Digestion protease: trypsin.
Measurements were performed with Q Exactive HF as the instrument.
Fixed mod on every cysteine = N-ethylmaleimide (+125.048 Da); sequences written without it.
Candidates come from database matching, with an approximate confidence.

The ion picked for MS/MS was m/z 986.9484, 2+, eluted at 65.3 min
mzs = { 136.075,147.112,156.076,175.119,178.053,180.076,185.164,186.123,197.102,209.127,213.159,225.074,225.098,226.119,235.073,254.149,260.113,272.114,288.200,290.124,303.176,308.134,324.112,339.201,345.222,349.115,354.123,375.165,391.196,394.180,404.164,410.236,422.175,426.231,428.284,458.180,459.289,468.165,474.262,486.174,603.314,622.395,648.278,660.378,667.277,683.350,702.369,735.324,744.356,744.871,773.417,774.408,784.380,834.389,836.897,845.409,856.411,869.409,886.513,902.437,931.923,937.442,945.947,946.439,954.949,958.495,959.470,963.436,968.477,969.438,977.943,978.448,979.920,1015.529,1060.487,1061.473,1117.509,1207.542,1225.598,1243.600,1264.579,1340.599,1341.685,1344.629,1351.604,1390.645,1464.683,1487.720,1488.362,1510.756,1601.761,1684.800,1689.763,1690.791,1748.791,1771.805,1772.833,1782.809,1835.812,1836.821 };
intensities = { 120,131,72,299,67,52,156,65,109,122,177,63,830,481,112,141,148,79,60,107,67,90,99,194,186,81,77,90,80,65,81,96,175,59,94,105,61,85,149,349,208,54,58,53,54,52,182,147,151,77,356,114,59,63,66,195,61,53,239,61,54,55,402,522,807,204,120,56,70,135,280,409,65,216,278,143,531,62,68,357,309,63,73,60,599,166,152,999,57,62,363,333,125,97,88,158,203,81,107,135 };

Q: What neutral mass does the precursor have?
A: 1971.882 Da, calculated as (m/z − 1.00728) × 2.

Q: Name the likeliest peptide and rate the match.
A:
1) HSM(+15.99)NPFCEIAVEEAVR, 99%

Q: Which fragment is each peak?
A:
175.119	y1
345.222	y3
474.262	y4
603.314	y5
702.369	y6
773.417	y7
886.513	y8
1015.529	y9
1243.600	y10
1390.645	y11
1487.720	y12
744.356	y12^2
1601.761	y13
1748.791	y14
1835.812	y15
225.098	b2
486.174	b4
1225.598	y10-18
1684.800	y14-64
308.134	b3-64
354.123	b3-18
422.175	b4-64
468.165	b4-18
197.102	a2
458.180	a4
954.949	prec-64^2
977.943	prec-18^2
978.448	prec-17^2
349.115	internal SM(+15.99)N
1836.821	y15 isotope

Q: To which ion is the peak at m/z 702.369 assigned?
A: m/z 702.369 is identified as y6, representing the last 6 residues (VEEAVR), charge 1+.

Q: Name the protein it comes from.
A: Electron transfer flavoprotein subunit beta (Etfb, Q68FU3), residues 36 to 51.